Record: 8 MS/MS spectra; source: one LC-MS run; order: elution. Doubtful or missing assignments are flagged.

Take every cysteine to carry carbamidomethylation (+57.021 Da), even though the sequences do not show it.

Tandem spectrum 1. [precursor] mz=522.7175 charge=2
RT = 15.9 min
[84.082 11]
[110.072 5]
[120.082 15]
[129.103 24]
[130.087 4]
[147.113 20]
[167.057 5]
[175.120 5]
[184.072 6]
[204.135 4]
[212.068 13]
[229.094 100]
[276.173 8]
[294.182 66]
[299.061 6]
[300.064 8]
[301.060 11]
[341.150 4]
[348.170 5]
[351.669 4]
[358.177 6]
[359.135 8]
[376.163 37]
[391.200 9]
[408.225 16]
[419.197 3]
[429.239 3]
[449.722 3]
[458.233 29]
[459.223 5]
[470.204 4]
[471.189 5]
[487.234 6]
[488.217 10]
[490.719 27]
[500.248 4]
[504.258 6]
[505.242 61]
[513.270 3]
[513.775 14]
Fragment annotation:
mz,ion
147.113,y(1)+
204.135,y(2)+
129.103,y(1)-H2O+
130.087,y(1)-NH3+
490.719,precursor-CH4SO++
84.082,immonium K-NH3
ID: RSMGM(+15.99)DM(+15.99)GK
Confidence in the match: 0.20
Could also be: RSM(+15.99)GMDM(+15.99)GK [0.10]; RSM(+15.99)GM(+15.99)DMGK [0.10]
Same sequence; the site is what is uncertain.
Neutral mass: 1043.420 Da

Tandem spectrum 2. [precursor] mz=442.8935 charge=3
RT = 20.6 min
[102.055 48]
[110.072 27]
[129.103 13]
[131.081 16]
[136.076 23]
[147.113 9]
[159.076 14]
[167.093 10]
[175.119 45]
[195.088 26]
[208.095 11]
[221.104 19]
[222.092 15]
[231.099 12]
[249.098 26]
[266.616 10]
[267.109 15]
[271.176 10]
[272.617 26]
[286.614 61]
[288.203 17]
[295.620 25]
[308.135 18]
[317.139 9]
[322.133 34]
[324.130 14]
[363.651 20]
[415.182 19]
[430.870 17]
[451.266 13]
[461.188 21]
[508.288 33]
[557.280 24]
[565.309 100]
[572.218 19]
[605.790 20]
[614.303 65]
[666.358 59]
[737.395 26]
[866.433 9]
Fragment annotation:
mz,ion
175.119,y(1)+
557.280,y(9)++
614.303,y(10)++
605.790,y(10)-NH3++
102.055,immonium E
110.072,immonium H
ID: VNTRPGENHFR
Confidence in the match: 0.70
Neutral mass: 1325.659 Da
Probable second peptide in the scan: EHGHEATGGYIR (3+, m/z 442.88): b(2)+ 267.109, y(2)+ 288.203, b(3)+ 324.130, y(3)+ 451.266, b(4)+ 461.188, y(4)+ 508.288, y(5)+ 565.309, y(6)+ 666.358, y(7)+ 737.395, y(8)+ 866.433

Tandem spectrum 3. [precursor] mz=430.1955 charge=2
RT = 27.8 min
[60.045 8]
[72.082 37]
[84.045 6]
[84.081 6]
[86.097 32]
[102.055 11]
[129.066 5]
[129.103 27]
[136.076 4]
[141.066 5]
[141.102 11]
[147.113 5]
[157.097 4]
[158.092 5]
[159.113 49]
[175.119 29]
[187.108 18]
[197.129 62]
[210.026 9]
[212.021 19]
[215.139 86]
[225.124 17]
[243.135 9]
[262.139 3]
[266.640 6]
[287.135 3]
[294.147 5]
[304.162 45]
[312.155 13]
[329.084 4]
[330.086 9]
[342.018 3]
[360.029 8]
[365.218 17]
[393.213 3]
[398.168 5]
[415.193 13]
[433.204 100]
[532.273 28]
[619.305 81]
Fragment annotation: no ion series assigned
ID: no confident match
Neutral mass: 858.376 Da

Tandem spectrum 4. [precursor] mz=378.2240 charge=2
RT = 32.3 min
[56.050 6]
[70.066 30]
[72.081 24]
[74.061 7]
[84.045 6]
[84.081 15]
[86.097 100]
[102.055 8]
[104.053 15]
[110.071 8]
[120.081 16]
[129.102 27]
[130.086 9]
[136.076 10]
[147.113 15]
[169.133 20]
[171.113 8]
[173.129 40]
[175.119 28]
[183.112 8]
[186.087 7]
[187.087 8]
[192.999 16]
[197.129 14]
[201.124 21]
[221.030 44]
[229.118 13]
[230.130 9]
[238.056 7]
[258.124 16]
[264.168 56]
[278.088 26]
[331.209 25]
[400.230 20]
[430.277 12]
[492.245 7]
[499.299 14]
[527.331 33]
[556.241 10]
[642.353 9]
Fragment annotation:
mz,ion
175.119,y(1)+
331.209,y(3)+
430.277,y(4)+
527.331,y(5)+
264.168,y(5)++
642.353,y(6)+
229.118,b(2)+
201.124,a(2)+
169.133,int PV-CO
197.129,int PV
70.066,immonium P
72.081,immonium V
86.097,immonium L/I
ID: IDPVVGR
Confidence in the match: 0.85
Share of listed intensity explained: 50%
Bonds covered: 5 of 6
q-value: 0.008
Protein match: ATP-dependent Clp protease ATP-binding subunit clpA homolog (clpC, D1J7B8)
Neutral mass: 754.433 Da
Residues whose order the peaks leave open: V5-G6

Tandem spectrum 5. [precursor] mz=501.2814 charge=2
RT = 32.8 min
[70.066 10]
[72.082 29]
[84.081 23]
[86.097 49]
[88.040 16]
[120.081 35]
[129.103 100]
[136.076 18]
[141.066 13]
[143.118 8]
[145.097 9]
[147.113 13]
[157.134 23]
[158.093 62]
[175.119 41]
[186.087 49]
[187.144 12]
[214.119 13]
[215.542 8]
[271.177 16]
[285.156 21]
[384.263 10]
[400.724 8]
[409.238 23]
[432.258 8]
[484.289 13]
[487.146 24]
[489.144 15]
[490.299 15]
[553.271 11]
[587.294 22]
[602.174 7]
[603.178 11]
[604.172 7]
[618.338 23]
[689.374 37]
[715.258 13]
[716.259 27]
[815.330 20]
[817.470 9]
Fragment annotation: no ion series assigned
ID: unassigned
Neutral mass: 1000.548 Da
Several fragments fit a peptide of similar m/z: ALKAWSVAR (2+, m/z 501.30): y(1)+ 175.119, b(4)+ 384.263, y(4)+ 432.258, y(5)+ 618.338, y(6)+ 689.374, y(7)+ 817.470

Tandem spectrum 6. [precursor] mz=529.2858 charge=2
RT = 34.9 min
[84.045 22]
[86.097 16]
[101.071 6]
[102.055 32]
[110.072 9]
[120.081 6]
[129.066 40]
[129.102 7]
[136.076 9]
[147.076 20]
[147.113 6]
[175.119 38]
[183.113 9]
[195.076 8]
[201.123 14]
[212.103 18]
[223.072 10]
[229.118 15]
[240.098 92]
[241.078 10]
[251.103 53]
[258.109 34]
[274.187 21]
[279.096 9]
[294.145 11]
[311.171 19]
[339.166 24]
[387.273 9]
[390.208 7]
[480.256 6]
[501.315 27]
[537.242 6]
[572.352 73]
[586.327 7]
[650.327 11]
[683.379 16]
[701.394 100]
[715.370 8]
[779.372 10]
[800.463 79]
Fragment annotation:
mz,ion
175.119,y(1)+
274.187,y(2)+
387.273,y(3)+
501.315,y(4)+
572.352,y(5)+
701.394,y(6)+
800.463,y(7)+
258.109,b(2)+
683.379,y(6)-H2O+
240.098,b(2)-H2O+
339.166,b(3)-H2O+
102.055,a(1)+
201.123,int VE-CO
229.118,int VE
84.045,immonium E-H2O
86.097,immonium L/I
101.071,immonium Q
ID: EQVEANIVR
Confidence in the match: 0.99
Share of listed intensity explained: 68%
Bonds covered: 7 of 8
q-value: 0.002
Protein match: chorismate synthase (Esi_0031_0082, D8LKW5)
Neutral mass: 1056.557 Da
Residues whose order the peaks leave open: E1-Q2
Probable second peptide in the scan: DYELM(+15.99)TNR (2+, m/z 529.24): b(2)+ 279.096, y(3)+ 390.208, y(4)+ 537.242, y(5)+ 650.327, y(6)+ 779.372

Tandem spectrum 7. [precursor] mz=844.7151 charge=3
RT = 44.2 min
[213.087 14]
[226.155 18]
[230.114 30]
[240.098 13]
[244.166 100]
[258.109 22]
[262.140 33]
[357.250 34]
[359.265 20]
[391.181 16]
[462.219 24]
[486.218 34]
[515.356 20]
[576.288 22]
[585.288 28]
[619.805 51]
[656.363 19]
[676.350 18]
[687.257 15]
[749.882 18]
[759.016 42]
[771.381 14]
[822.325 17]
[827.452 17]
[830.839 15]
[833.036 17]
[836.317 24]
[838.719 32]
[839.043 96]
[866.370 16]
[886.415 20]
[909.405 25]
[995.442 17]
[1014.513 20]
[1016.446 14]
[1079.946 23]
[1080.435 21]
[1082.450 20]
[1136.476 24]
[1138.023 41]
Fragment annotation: no ion series assigned
ID: unassigned
Neutral mass: 2531.123 Da

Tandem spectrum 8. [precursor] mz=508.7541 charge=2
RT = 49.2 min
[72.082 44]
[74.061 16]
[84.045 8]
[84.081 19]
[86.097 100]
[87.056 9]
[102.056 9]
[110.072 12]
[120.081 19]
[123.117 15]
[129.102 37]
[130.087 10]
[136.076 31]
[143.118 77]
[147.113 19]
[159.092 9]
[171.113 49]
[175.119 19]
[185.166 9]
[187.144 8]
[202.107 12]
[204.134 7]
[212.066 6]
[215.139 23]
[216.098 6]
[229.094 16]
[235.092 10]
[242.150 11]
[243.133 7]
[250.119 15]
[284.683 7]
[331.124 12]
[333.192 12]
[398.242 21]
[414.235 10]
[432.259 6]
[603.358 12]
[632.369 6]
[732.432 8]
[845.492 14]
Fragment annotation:
mz,ion
235.092,y(2)+
229.094,b(2)+
331.124,y(3)-H2O+
212.066,b(2)-NH3+
87.056,a(1)+
72.082,immonium V
74.061,immonium T
86.097,immonium L/I
ID: NNLGVAVNTD
Confidence in the match: 0.35
Neutral mass: 1015.494 Da

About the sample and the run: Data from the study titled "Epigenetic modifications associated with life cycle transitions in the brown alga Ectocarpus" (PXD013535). The sample was taken from Ectocarpus siliculosus. Conditions of this sample: strain: Ec32; material: histones from isolated nuclei; extract: acid-extracted histones, SDS-PAGE gel band, protease digest. The proteins were cleaved with trypsin. Which instrument and fragmentation? Q Exactive HF-X and HCD.